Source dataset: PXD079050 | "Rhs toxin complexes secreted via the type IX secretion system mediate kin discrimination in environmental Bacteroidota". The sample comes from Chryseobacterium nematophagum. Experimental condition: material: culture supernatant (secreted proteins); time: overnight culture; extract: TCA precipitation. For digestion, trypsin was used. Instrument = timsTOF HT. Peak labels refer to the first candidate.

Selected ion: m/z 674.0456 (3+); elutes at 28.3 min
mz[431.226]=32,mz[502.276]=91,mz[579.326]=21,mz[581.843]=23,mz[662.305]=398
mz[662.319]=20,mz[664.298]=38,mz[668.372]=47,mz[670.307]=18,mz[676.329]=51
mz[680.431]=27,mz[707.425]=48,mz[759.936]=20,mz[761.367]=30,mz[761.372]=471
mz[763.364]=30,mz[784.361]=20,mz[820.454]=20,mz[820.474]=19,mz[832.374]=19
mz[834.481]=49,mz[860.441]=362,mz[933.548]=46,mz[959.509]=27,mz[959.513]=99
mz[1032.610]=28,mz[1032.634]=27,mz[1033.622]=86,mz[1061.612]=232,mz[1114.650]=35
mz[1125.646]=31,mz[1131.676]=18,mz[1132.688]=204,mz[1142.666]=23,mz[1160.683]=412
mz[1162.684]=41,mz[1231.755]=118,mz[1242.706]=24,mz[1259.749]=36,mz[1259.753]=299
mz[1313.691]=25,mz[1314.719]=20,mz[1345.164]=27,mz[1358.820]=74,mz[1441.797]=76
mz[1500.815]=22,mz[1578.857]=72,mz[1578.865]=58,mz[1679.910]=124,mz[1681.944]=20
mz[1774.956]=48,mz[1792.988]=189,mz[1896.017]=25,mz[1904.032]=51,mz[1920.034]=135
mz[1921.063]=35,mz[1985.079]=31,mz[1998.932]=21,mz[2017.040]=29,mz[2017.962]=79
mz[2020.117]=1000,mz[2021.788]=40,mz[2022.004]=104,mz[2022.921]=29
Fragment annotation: [(502.276, "y4"), (662.305, "y5 +C[+57.0215]"), (761.372, "y6 +V"), (860.441, "y7 +V"), (959.509, "y8 +V"), (1313.691, "y12"), (1441.797, "y13 +K"), (1578.857, "y14 +H"), (1679.910, "y15 +T"), (1792.988, "y16 +L"), (1921.063, "y17 +Q"), (579.326, "b5"), (707.425, "b6 +K"), (1061.612, "b10"), (1160.683, "b11 +V"), (1259.749, "b12 +V"), (1358.820, "b13 +V"), (759.936, "b14++ +C[+57.0215]"), (1774.956, "b16 +QQ"), (1904.032, "y17-NH3"), (1142.666, "b11-H2O"), (1033.622, "a10"), (1132.688, "a11"), (1231.755, "a12"), (668.372, "p-NH3+++"), (2020.117, "p")]
Top candidate: VQLTHKPSGLVVVC[+57.0215]QQAR
Posterior probability: 0.99
Modified residues: carbamidomethylation on C14
Theoretical neutral mass: 2019.1048 Da
Error: +5.0 ppm
Intensity explained: 72%
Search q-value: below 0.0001
Protein match: Peptide chain release factor 1 (prfA, A0A3M7TDR1)
Residues: 245-262
Protein's organism: Chryseobacterium nematophagum
Observed mass: 2019.115 Da
Residues whose order the peaks leave open: P7-L10, A17-R18